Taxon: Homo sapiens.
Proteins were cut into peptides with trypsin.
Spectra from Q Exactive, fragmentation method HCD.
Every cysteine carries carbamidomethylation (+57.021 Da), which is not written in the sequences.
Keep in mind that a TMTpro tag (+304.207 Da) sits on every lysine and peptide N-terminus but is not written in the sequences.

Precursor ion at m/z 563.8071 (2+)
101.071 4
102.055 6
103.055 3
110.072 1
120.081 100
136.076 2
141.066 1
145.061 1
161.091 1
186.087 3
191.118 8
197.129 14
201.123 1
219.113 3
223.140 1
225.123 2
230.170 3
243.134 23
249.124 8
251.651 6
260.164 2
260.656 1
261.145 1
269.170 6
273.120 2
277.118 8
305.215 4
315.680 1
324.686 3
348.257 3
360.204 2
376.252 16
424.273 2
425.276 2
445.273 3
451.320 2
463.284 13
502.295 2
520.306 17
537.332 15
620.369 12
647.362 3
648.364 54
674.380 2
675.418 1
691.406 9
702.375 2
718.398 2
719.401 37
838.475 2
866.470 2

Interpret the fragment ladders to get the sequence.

Charge 2+ and m/z 563.8071 put the neutral mass of the precursor at 1125.600 Da.

b-ion ladder, read starting at the N-terminus, from a single proton (1.007):
b1 376.252: +375.245 = A with the terminal +304.21
b2 463.284: +87.032 = S
b3 520.306: +57.022 = G
b4 648.364: +128.058 = Q
b5 719.401: +71.037 = A
b6 866.470: +147.069 = F
Whole peptide (MH+, less water) minus the last b ion: 242.13 = possibly E + L/I

That gives ASGQAF(242.13 Da); these steps do not settle the rest.

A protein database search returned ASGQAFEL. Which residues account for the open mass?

242.13 Da is EL, whose residues add up to 242.127.
Calculated mass 1125.599 Da; observed 1125.600 Da.

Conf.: near certain, 99%
Fragment annotation: 120.081 immonium F, 648.364 b4, 719.401 b5, 243.134 y2-H2O, 520.306 b3, 376.252 b1, 463.284 b2, 620.369 a4, 691.406 a5, 249.124 int(FE-CO), 277.118 int(FE), 191.118 int(AF-CO), 102.055 immonium E, 101.071 immonium Q, 305.215 intact tag, 445.273 b2-H2O, 186.087 int(GQ), 348.257 a1, 219.113 int(AF), 866.470 b6, 838.475 a6, 702.375 b5-NH3, 273.120 int(SGQ), 502.295 b3-H2O, 145.061 int(SG), 261.145 y2